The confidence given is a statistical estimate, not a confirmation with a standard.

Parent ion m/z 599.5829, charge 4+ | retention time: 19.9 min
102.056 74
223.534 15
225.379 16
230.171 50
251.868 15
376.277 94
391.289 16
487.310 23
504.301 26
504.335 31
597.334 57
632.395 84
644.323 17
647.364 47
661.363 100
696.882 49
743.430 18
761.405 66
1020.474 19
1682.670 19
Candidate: (+229.16)-QK(+229.16)YEEGQAELEGAQK(+229.16), good
Calculated mass: 2394.2999 Da; Precursor error: +1.1 ppm; Measured neutral mass: 2394.302 Da; Residues the ladder does not order: Q1-E4, E5-G6, L10-E11, G12-A13
What each peak is: 376.28 y1; 504.34 y2; 632.40 y4; 504.30 b4²⁺; 597.33 b6²⁺; 661.36 b7²⁺; 696.88 b8²⁺; 761.41 b9²⁺; 487.31 y2-NH3; 743.43 y5-H2O; 102.06 imm(E); 230.17 tag ion

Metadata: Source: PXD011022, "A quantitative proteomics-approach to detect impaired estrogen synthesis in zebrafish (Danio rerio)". The origin of the sample is Danio rerio. Conditions of this sample: material: testis; time: 21 days exposure. Digestion: trypsin. Instrument = Q Exactive.